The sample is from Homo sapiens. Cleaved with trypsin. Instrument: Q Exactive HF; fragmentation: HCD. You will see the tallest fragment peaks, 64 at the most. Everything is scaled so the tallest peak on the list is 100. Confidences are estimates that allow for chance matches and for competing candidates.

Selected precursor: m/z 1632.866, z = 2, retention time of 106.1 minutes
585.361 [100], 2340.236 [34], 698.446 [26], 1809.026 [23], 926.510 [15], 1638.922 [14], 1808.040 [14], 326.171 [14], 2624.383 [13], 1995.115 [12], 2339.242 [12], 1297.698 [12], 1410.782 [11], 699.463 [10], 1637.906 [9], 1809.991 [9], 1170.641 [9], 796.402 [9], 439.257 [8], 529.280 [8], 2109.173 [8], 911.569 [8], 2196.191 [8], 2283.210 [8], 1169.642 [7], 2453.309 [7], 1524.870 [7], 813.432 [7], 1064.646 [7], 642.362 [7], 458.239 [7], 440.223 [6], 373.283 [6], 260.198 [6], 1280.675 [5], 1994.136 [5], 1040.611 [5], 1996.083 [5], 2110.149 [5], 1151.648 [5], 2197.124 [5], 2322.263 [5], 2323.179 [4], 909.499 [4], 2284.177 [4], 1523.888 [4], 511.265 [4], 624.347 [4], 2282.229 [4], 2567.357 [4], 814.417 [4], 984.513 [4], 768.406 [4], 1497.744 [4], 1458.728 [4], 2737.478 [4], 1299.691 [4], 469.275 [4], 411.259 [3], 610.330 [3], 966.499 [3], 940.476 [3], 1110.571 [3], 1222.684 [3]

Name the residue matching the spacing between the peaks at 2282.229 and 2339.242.
The step is 57.013; glycine (G) has residue mass 57.021 and matches it.

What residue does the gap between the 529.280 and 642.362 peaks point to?
The two peaks differ by 113.082; this matches leucine or isoleucine (L/I), residue mass 113.084.

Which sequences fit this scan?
{"ASLWALGNIGSSNWGLNLLQEENVIPDILK": "near certain, 99%"}

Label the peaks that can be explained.
260.198 [y2] | 373.283 [y3] | 585.361 [y5] | 698.446 [y6] | 911.569 [y8] | 1040.611 [y9] | 1169.642 [y10] | 1297.698 [y11] | 1410.782 [y12] | 1523.888 [y13] | 1637.906 [y14] | 1808.040 [y16] | 2282.229 [y20] | 2339.242 [y21] | 458.239 [b4] | 529.280 [b5] | 642.362 [b6] | 813.432 [b8] | 926.510 [b9] | 1151.648 [y10-H2O] | 1280.675 [y11-NH3] | 440.223 [b4-H2O] | 511.265 [b5-H2O] | 624.347 [b6-H2O] | 796.402 [b8-NH3] | 909.499 [b9-NH3] | 966.499 [b10-NH3] | 326.171 [int IPD] | 439.257 [int IPDI] | 1170.641 [y10 M+1] | 1638.922 [y14 M+1]

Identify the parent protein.
Rapamycin-insensitive companion of mTOR (RICTOR, Q6R327), residues 925 to 954.